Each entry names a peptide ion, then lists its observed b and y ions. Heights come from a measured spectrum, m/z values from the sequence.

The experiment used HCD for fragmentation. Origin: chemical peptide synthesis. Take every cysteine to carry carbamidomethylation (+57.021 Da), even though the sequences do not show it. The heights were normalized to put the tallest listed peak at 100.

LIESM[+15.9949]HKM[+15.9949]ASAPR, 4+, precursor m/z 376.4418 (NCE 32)
136.589	8	y_2 2+
175.119	49	y_1
227.175	14	b_2
272.172	100	y_2
305.161	4	y_8 3+
324.660	2	y_6 2+
343.209	64	y_3
354.172	2	y_9 3+
383.183	13	y_10 3+
387.519	2	b_10 3+
388.708	17	y_7 2+
426.197	2	y_11 3+
430.241	99	y_4
457.237	57	y_8 2+
463.892	3	y_12 3+
501.278	86	y_5
530.755	11	y_9 2+
574.271	35	y_10 2+
590.285	2	b_5
638.792	31	y_11 2+
648.313	42	y_6
776.408	20	y_7
913.467	7	y_8

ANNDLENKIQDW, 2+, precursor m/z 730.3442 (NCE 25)
186.087	30	b_2
205.097	59	y_1
300.130	7	b_3
320.124	100	y_2
415.157	34	b_4
448.183	28	y_3
528.241	13	b_5
628.299	36	b_11 2+
657.284	9	b_6
689.362	18	y_5
803.405	38	y_6
899.422	20	b_8
932.447	54	y_7
1012.506	62	b_9
1045.531	31	y_8
1140.564	70	b_10
1160.558	18	y_9
1255.591	33	b_11
1274.601	19	y_10

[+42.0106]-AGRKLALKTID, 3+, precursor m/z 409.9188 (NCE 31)
134.045	69	y_1
171.076	2	b_2
247.129	14	y_2
284.682	40	b_5 2+
295.181	2	y_5 2+
320.200	13	b_6 2+
327.178	15	b_3
330.700	1	y_6 2+
348.177	5	y_3
376.742	4	b_7 2+
440.790	60	b_8 2+
455.272	100	b_4
476.271	33	y_4
491.314	83	b_9 2+
547.856	20	b_10 2+
557.851	46	y_10 2+
568.357	16	b_5
589.356	25	y_5
639.394	19	b_6
660.393	25	y_6
752.478	25	b_7
773.477	1	y_7
880.573	7	b_8

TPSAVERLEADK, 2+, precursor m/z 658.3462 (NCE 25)
147.113	41	y_1
199.108	21	b_2
262.140	22	y_2
286.140	6	b_3
333.177	45	y_3
357.177	11	b_4
456.245	6	b_5
462.219	9	y_4
559.296	59	y_10 2+
575.304	6	y_5
585.288	40	b_6
607.822	100	y_11 2+
731.405	16	y_6
741.389	5	b_7
854.473	6	b_8
860.447	22	y_7
959.516	20	y_8
983.516	44	b_9
1030.553	18	y_9
1054.553	19	b_10
1117.585	34	y_10
1169.580	46	b_11

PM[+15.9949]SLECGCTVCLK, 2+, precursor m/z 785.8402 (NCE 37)
147.113	34	y_1
245.095	95	b_2
260.197	22	y_2
332.127	45	b_3
420.228	100	y_3
445.212	15	b_4
519.296	26	y_4
620.344	21	y_5
734.285	4	b_6
780.374	8	y_6
791.306	9	b_7
837.396	36	y_7
997.426	40	y_8
1126.469	33	y_9
1239.553	10	y_10
1326.585	27	y_11

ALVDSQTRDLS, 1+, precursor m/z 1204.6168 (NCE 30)
185.128	2	b_2
399.224	3	b_4
486.256	3	b_5
490.262	3	y_4
591.310	3	y_5
715.362	4	b_7
719.368	5	y_6
806.400	100	y_7
871.463	12	b_8
986.490	26	b_9
1099.574	14	b_10

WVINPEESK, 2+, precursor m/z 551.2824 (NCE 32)
147.113	4	y_1
234.145	13	y_2
286.155	47	b_2
295.145	1	y_5 2+
363.187	12	y_3
399.239	3	b_3
492.230	4	y_4
513.282	1	b_4
589.283	94	y_5
703.326	44	y_6
816.410	100	y_7
915.478	30	y_8

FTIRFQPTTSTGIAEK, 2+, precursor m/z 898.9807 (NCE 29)
147.113	44	y_1
276.155	39	y_2
347.193	100	y_3
460.277	11	y_4
517.298	32	y_5
518.309	17	b_4
618.346	20	y_6
665.377	4	b_5
669.346	27	b_12 2+
705.378	19	y_7
718.381	4	y_13 2+
725.888	17	b_13 2+
761.407	16	b_14 2+
774.923	5	y_14 2+
793.436	84	b_6
806.425	12	y_8
825.446	4	y_15 2+
825.928	15	b_15 2+
890.488	91	b_7
991.536	16	b_8
1004.526	57	y_10
1092.584	24	b_9
1132.584	4	y_11
1179.616	18	b_10
1279.653	7	y_12
1280.663	25	b_11
1337.685	45	b_12
1450.769	62	b_13
1521.806	34	b_14
1650.849	36	b_15

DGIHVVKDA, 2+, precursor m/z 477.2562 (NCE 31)
173.056	6	b_2
205.082	55	y_2
286.140	5	b_3
333.177	48	y_3
334.690	100	y_6 2+
375.219	22	b_7 2+
391.232	10	y_7 2+
419.743	28	y_8 2+
423.199	74	b_4
432.245	29	y_4
432.732	40	b_8 2+
522.267	77	b_5
531.314	25	y_5
621.336	47	b_6
668.373	37	y_6
749.430	5	b_7

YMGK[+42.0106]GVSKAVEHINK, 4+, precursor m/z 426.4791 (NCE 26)
147.113	8	y_1
261.156	15	y_2
295.111	7	b_2
339.668	3	b_6 2+
374.240	8	y_3
405.727	5	y_7 2+
451.261	14	y_12 3+
469.775	6	y_8 2+
470.268	66	y_13 3+
511.299	10	y_4
513.291	14	y_9 2+
513.949	36	y_14 3+
562.825	6	y_10 2+
591.336	100	y_11 2+
640.341	11	y_5
676.388	10	y_12 2+
704.899	37	y_13 2+
739.410	7	y_6
810.447	12	y_7
1025.574	2	y_9

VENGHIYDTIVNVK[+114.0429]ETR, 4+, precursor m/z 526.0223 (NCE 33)
175.119	13	y_1
229.118	20	b_2
269.124	2	b_5 2+
276.167	30	y_2
324.177	6	y_4 2+
373.711	18	y_5 2+
405.209	44	y_3
430.733	7	y_6 2+
464.712	4	b_8 2+
480.267	11	y_7 2+
515.235	13	b_9 2+
537.242	11	b_5
571.777	5	b_10 2+
586.976	4	y_14 3+
647.347	100	y_4
650.326	10	b_6
746.416	42	y_5
860.458	97	y_6
928.416	8	b_8
959.527	43	y_7
1029.464	25	b_9
1142.548	17	b_10

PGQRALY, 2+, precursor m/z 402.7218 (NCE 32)
155.081	5	b_2
182.081	16	y_1
220.124	3	b_4 2+
255.643	9	b_5 2+
283.140	1	b_3
295.165	2	y_2
312.185	5	b_6 2+
439.241	5	b_4
510.278	12	b_5
522.303	4	y_4
623.362	10	b_6
650.362	13	y_5
707.383	100	y_6

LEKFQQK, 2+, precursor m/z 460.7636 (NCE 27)
147.113	18	y_1
243.134	35	b_2
275.171	9	y_2
339.700	39	y_5 2+
371.229	4	b_3
403.230	7	y_3
404.222	29	y_6 2+
518.297	5	b_4
550.298	52	y_4
646.356	6	b_5
678.393	100	y_5
774.414	6	b_6
807.436	36	y_6